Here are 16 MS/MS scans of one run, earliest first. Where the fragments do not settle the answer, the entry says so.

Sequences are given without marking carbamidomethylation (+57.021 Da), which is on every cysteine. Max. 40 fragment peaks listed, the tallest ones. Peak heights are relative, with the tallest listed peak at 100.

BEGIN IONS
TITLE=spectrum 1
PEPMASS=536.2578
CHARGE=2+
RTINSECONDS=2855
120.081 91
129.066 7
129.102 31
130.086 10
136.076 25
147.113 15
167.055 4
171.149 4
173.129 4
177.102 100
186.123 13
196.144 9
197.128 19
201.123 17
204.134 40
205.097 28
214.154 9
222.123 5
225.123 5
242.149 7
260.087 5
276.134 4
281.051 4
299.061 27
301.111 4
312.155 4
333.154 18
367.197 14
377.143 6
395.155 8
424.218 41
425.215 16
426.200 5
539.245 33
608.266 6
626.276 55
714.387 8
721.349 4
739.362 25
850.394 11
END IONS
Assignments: y1 = 147.113; y2 = 204.134; y3 = 367.197; y4 = 424.218; y5 = 539.245; y6 = 626.276; y7 = 739.362; b2 = 205.097; b3 = 333.154; y1-18 = 129.102; y1-17 = 130.086; y2-18 = 186.123; y6-18 = 608.266; y7-18 = 721.349; y8-17 = 850.394; a2 = 177.102; int IS-28 = 173.129; int IS = 201.123; int QI-28 = 214.154; int QI = 242.149; int SN[+0.9840]G = 260.087; int FQ = 276.134; imm F = 120.081; imm Y = 136.076
Candidate sequences:
1. GFQISN[+0.9840]GYGK (99%)
Bonds covered: 8 of 9
Observed mass: 1070.501 Da
Residues whose order the peaks leave open: G1-F2

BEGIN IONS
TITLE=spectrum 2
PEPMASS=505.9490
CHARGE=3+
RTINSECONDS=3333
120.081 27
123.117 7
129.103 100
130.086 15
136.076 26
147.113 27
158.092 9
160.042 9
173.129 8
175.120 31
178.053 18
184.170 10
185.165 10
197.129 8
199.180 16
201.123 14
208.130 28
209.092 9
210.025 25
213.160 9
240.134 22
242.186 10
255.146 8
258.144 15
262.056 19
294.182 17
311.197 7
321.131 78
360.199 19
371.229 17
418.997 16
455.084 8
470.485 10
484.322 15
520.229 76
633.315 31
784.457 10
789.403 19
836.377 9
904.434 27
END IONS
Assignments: y1 = 175.120; y3 = 360.199; y4 = 520.229; y5 = 633.315; y7 = 789.403; y8 = 904.434; b3 = 258.144; b4 = 371.229; b8 = 784.457; y1-17 = 158.092; b3-18 = 240.134
Candidate sequences:
1. GSIILKN[+0.9840]GVICANR (90%)
Bonds covered: 9 of 13
Observed mass: 1514.825 Da
Residues whose order the peaks leave open: G1-I3, L5-K6, A12-N13

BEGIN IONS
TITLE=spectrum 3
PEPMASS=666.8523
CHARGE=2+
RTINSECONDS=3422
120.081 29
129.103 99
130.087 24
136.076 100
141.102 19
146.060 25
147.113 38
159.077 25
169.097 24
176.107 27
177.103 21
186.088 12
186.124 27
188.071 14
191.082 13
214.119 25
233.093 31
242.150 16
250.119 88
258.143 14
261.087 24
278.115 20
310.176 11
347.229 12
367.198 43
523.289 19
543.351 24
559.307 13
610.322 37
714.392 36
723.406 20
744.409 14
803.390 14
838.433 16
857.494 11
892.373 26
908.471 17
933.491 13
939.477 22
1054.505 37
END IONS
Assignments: b2 = 186.124; b7 = 744.409; b8 = 857.494; y2-18 = 159.077; b2-17 = 169.097
Candidate sequences:
1. KGLATLCIGGGQGT (60%)
Observed mass: 1331.690 Da

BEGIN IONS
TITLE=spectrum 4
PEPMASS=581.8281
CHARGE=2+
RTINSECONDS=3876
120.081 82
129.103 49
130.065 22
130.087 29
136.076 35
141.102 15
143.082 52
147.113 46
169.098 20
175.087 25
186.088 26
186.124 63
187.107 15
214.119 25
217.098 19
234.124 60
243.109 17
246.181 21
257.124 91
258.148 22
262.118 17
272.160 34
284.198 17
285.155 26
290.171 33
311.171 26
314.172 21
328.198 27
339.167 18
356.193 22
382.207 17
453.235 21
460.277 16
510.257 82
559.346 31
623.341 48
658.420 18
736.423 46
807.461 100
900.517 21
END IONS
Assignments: y1 = 147.113; y2 = 290.171; y3 = 453.235; y4 = 510.257; y5 = 623.341; y6 = 736.423; y7 = 807.461; b2 = 143.082; b3 = 257.124; b4 = 356.193; y1-18 = 129.103; y1-17 = 130.087; y2-18 = 272.160; b4-17 = 339.167; a4 = 328.198; int AN = 186.088; int NV-28 = 186.124; int NV = 214.119; int VAL = 284.198; int ANV = 285.155; imm Y = 136.076
Candidate sequences:
1. AANVALIGYE[+14.0157]K (90%)
Bonds covered: 9 of 10
Observed mass: 1161.642 Da
Residues whose order the peaks leave open: none

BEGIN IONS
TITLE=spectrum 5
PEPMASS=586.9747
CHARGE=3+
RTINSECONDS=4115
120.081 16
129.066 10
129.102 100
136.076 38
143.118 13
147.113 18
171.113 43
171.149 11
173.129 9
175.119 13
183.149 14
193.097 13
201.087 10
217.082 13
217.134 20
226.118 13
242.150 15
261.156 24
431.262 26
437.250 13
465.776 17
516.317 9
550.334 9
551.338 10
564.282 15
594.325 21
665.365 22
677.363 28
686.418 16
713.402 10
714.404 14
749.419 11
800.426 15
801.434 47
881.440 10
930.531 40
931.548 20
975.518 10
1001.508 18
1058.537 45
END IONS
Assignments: y1 = 147.113; y2 = 261.156; y4 = 431.262; y5 = 594.325; y6 = 665.365; y8 = 881.440; b6 = 677.363; y1-18 = 129.102; a2 = 183.149; int PTHVE = 564.282; imm Y = 136.076
Candidate sequences:
1. LPTHVEISSEAYGLNK as its M+1 isotope (90%)
Bonds covered: 7 of 15
Observed mass: 1757.902 Da (M+1 peak)
Residues whose order the peaks leave open: L1-E6, I7-S8, S9-E10, G13-L14

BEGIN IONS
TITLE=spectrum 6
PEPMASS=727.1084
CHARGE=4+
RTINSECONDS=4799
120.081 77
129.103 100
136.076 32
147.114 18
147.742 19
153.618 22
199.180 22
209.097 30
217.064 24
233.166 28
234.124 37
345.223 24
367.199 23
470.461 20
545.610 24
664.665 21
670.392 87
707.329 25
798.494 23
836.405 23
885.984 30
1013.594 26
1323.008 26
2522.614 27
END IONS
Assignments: y3 = 345.223; y6 = 670.392; y7 = 798.494; y9 = 1013.594; y16^2 = 885.984
Candidate sequences:
1. M[+15.9949]NDQQLGSLMGDIKDNDSKKPIDVAR as its M+1 isotope (25%)
2. MNDQQLGSLM[+15.9949]GDIKDNDSKKPIDVAR as its M+1 isotope (20%)
3. M[+15.9949]N[+0.9840]DQQLGSLMGDIKDNDSKKPIDVAR (5%)
Observed mass: 2904.404 Da (M+1 peak)

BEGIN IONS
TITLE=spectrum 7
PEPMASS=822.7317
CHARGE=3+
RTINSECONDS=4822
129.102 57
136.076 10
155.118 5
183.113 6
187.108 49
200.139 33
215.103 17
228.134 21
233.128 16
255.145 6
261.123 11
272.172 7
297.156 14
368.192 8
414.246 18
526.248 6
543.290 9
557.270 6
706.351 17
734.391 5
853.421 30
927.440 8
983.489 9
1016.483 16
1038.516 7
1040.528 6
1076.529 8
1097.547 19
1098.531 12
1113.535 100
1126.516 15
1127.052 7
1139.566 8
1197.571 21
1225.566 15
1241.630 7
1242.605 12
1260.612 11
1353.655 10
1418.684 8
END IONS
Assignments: -
Candidate sequences: unassigned
Observed mass: 2465.173 Da

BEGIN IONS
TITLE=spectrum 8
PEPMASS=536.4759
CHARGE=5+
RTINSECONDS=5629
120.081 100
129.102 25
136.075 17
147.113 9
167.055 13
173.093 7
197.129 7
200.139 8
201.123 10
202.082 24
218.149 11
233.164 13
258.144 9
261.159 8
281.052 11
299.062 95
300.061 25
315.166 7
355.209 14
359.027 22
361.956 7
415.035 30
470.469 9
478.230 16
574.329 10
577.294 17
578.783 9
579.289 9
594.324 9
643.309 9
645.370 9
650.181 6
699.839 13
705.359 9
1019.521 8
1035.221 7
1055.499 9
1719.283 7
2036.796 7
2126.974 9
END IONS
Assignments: y1 = 147.113; y2 = 218.149; y3 = 355.209; y9 = 1055.499; y10^2 = 578.783; y11^2 = 643.309; y12^2 = 699.839; b2 = 258.144; b3 = 315.166; b4 = 478.230; b5 = 577.294; b6 = 705.359; b9 = 1019.521; y1-18 = 129.102; y2-18 = 200.139; y2-17 = 201.123; int TA = 173.093; int SN = 202.082; int IF-28 = 233.164; int IF = 261.159; imm F = 120.081; imm Y = 136.075; y10^2 iso1 = 579.289
Candidate sequences:
1. KEGYVQISNIFLETAENEKEHAK as its M+1 isotope (99%)
Bonds covered: 13 of 22
Observed mass: 2677.343 Da (M+1 peak)
Residues whose order the peaks leave open: K1-E2, I7-N9, I10-F11, A15-E20

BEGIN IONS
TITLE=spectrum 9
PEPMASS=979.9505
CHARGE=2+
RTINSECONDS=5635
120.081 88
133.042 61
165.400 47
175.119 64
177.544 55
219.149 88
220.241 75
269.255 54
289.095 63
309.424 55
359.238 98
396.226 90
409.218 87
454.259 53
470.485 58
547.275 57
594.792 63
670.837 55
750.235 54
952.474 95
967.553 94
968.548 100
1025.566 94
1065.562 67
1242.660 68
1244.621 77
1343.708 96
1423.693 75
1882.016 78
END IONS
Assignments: y1 = 175.119; y3 = 409.218; y8 = 952.474; y9 = 1065.562; y12 = 1423.693; a2 = 219.149; imm F = 120.081; imm C(cam) = 133.042
Candidate sequences:
1. FVCQQDDIDEVTVFSR as its M+1 isotope (85%)
Bonds covered: 5 of 15
Observed mass: 1957.886 Da (M+1 peak)
Residues whose order the peaks leave open: F1-Q4, Q5-D7, D9-V13, F14-S15

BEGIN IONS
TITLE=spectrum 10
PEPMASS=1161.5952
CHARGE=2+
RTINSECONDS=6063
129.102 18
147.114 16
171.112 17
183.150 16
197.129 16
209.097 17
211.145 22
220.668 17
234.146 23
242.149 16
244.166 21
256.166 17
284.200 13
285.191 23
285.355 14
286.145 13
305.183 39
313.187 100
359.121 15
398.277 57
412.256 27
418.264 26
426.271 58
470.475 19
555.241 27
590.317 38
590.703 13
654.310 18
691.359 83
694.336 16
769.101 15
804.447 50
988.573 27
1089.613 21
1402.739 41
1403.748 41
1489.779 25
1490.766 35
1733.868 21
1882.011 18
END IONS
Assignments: y1 = 147.114; y2 = 234.146; y3 = 305.183; y4 = 418.264; y6 = 590.317; y7 = 691.359; y8 = 804.447; y10 = 988.573; y11 = 1089.613; y14 = 1402.739; y15 = 1489.779; b3 = 256.166; b4 = 313.187; b5 = 426.271; y1-18 = 129.102; a4 = 285.191; a5 = 398.277; int IG = 171.112; int AIG = 242.149; int IGI = 284.200; y14 iso1 = 1403.748
Candidate sequences:
1. AAIGIVCM[+15.9949]SPSETAIITGDIASK as its M+1 isotope (99%)
Bonds covered: 14 of 22
Observed mass: 2321.176 Da (M+1 peak)
Residues whose order the peaks leave open: A1-I3, V6-M8, P10-E12, A14-I15, G18-D19

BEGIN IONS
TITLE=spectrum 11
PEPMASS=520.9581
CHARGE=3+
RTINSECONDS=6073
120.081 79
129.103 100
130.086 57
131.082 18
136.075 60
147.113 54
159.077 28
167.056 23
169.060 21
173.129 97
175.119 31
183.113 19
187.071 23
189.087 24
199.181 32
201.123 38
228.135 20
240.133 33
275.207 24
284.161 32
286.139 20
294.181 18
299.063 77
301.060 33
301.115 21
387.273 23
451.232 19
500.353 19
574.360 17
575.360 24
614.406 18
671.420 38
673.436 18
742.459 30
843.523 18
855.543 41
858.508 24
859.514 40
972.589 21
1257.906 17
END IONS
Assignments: y1 = 175.119; y3 = 387.273; y4 = 500.353; y5 = 614.406; y6 = 671.420; y7 = 742.459; y8 = 855.543; b2 = 159.077; a2 = 131.082; int DGQ = 301.115; imm F = 120.081
Candidate sequences:
1. SADGQFVLAGNILVR as its M+1 isotope (99%)
Bonds covered: 8 of 14
Observed mass: 1559.852 Da (M+1 peak)
Residues whose order the peaks leave open: S1-A2, D3-V7, L13-V14

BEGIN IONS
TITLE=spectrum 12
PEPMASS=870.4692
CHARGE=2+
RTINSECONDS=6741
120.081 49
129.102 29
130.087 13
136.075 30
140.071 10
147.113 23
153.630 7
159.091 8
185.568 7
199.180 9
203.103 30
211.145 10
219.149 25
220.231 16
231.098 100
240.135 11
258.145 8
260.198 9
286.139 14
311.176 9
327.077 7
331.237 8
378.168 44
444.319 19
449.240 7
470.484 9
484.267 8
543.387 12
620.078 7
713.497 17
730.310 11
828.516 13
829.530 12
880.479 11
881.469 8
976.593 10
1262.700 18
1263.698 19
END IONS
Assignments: y1 = 147.113; y2 = 260.198; y3 = 331.237; y4 = 444.319; y5 = 543.387; y7 = 713.497; y8 = 828.516; y12 = 1262.700; b2 = 231.098; b3 = 378.168; y1-18 = 129.102; y1-17 = 130.087; a2 = 203.103; int VGT-18 = 240.135; int VGT = 258.145; int N[+0.9840]GI = 286.139; imm F = 120.081; y12 iso1 = 1263.698
Candidate sequences:
1. TEFVGTEFN[+0.9840]GIVLALK as its M+1 isotope (90%)
Bonds covered: 10 of 15
Observed mass: 1738.924 Da (M+1 peak)
Residues whose order the peaks leave open: T1-E2, G5-F8, G10-I11

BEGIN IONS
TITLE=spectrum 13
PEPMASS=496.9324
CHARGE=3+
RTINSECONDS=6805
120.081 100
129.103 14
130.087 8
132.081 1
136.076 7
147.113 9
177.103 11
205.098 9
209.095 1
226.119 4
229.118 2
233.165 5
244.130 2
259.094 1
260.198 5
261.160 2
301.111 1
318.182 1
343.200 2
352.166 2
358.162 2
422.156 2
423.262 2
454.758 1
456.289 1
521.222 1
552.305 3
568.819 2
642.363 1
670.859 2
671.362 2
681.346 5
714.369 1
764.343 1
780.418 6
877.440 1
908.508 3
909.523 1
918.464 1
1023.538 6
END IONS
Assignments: y1 = 147.113; y2 = 260.198; y3 = 423.262; y4 = 552.305; y5 = 681.346; y6 = 780.418; y7 = 908.508; y7^2 = 454.758; y8 = 1023.538; y9^2 = 568.819; y11^2 = 670.859; b2 = 205.098; b3 = 352.166; y1-18 = 129.103; y1-17 = 130.087; b8-18 = 918.464; a2 = 177.103; int LN[+0.9840] = 229.118; int FL-28 = 233.165; int N[+0.9840]K = 244.130; int EE = 259.094; int FL = 261.160; int GFL = 318.182; int N[+0.9840]KV = 343.200; int VEE = 358.162; int EEY = 422.156; int VEEY = 521.222; imm F = 120.081; imm Y = 136.076; y11^2 iso1 = 671.362
Candidate sequences:
1. FGFLN[+0.9840]KVEEYLK as its M+1 isotope (90%)
Bonds covered: 11 of 11
Observed mass: 1487.775 Da (M+1 peak)
Residues whose order the peaks leave open: none

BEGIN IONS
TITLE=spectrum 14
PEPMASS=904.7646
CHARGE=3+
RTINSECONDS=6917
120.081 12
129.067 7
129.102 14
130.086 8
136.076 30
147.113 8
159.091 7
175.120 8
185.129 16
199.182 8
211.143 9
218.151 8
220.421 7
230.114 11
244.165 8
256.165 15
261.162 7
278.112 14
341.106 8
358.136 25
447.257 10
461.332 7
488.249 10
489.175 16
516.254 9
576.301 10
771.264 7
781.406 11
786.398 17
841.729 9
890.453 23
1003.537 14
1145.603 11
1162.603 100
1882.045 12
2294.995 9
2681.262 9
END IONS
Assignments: y1 = 147.113; y2 = 218.151; y4 = 447.257; y5 = 576.301; y8 = 890.453; y9 = 1003.537; b3 = 358.136; b4 = 489.175; y1-18 = 129.102; y1-17 = 130.086; b3-17 = 341.106; imm Y = 136.076
Candidate sequences:
1. NDQMIEQYDTLTQQLNSIETQAK as its M+1 isotope (85%)
Bonds covered: 8 of 22
Observed mass: 2711.272 Da (M+1 peak)
Residues whose order the peaks leave open: N1-Q3, I5-Q14, N16-I18, T20-Q21

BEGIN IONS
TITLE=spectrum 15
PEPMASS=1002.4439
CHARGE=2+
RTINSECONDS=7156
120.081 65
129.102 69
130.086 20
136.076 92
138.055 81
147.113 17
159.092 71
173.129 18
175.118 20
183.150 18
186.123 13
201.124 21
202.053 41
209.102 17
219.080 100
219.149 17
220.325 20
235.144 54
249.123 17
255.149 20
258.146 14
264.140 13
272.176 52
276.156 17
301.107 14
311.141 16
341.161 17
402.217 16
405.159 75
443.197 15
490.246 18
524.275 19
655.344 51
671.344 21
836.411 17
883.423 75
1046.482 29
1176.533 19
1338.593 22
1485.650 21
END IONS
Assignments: y1 = 147.113; y2 = 276.156; y4 = 524.275; y5 = 671.344; y7 = 883.423; y8 = 1046.482; y10 = 1338.593; y11 = 1485.650; b2 = 219.080; b3 = 405.159; y1-18 = 129.102; y1-17 = 130.086; y2-18 = 258.146; b3-64 = 341.161; int FT = 249.123; int FY = 311.141; imm F = 120.081; imm Y = 136.076; imm W = 159.092
Candidate sequences:
1. AM[+15.9949]WIFYEYPDFTFEK as its M+1 isotope (90%)
Bonds covered: 10 of 14
Observed mass: 2002.873 Da (M+1 peak)
Residues whose order the peaks leave open: A1-M2, Y6-E7, P9-D10, T12-F13

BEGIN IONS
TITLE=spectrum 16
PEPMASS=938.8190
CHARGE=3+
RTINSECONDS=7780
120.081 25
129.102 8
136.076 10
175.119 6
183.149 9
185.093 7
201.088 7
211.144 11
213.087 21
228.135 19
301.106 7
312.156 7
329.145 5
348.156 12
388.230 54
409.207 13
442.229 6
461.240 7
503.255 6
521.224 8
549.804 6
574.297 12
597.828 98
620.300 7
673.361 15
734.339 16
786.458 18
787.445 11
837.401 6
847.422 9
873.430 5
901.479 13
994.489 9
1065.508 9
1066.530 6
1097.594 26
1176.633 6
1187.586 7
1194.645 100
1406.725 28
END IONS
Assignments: y1 = 175.119; y4 = 388.230; y5 = 503.255; y6 = 574.297; y7 = 673.361; y8 = 786.458; y9 = 901.479; y11 = 1097.594; y12 = 1194.645; y12^2 = 597.828; b2 = 228.135; b4 = 442.229; b6 = 734.339; b7 = 847.422; b8 = 994.489; b9 = 1065.508; b12 = 1406.725; y12-18 = 1176.633; int PD-28 = 185.093; int AE = 201.088; int PD = 213.087; int VPD = 312.156; int NVD = 329.145; int FAE = 348.156; int VPDP = 409.207; int EIFA = 461.240; int DYEI = 521.224; imm F = 120.081; imm Y = 136.076
Candidate sequences:
1. INVDYEIFAEIVPDPPVDIVAN[+0.9840]GVGR as its M+2 isotope (90%)
Bonds covered: 16 of 25
Observed mass: 2813.435 Da (M+2 peak)
Residues whose order the peaks leave open: I1-N2, V3-D4, Y5-E6, E10-V12, P13-D14, P16-V17, G23-G25

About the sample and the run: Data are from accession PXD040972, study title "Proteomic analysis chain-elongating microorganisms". Sample details: organism: Clostridium kluyveri-dominated enrichment culture; material: cell pellet; medium: mineral medium. Proteins were proteolysed with trypsin. Acquisition: HCD on Q Exactive.